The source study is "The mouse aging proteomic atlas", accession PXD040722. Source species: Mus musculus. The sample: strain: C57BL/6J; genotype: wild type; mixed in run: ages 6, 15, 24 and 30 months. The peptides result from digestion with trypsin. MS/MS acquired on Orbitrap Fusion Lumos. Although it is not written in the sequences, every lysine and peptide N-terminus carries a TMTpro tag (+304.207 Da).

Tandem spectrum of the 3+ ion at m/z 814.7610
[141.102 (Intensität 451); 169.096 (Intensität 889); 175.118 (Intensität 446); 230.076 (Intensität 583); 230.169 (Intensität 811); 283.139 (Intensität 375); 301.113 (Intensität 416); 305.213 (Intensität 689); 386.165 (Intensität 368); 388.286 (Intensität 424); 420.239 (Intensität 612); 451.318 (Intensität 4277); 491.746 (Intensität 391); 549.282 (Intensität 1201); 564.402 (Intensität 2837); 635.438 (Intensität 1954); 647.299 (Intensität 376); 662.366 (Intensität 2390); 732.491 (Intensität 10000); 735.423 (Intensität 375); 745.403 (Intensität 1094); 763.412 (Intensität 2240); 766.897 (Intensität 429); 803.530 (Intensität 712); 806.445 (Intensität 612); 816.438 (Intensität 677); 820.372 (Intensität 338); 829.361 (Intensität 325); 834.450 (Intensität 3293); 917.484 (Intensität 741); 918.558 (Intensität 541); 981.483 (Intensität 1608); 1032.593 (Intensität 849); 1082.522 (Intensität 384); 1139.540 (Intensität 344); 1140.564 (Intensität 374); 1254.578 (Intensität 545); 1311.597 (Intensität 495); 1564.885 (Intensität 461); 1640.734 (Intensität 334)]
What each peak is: [(141.102, "internal-AP-28"), (169.096, "internal-AP"), (230.076, "internal-ND"), (301.113, "internal-NDA"), (305.213, "intact tag"), (386.165, "internal-DGVN"), (420.239, "b1"), (451.318, "y1"), (549.282, "b2"), (564.402, "y2"), (635.438, "y3"), (662.366, "b3"), (732.491, "y4"), (745.403, "b4-18"), (763.412, "b4"), (803.530, "y5"), (816.438, "b5-18"), (834.450, "b5"), (917.484, "b6-64"), (918.558, "y6"), (981.483, "b6"), (1032.593, "y7"), (1082.522, "b7"), (1254.578, "b9"), (1311.597, "b10")]
Best candidate: DEITAM(ox)TGDGVNDAPALK - high
Chemical formula: C91[13C]14H174N22[15N]4O37S
Theoretical neutral mass: 2441.2605 Da
Explained intensity: 86%
Backbone bonds with an ion: 16 of 17
Neutral mass: 2441.261 Da
Order not fixed by the main ion series: G8-D9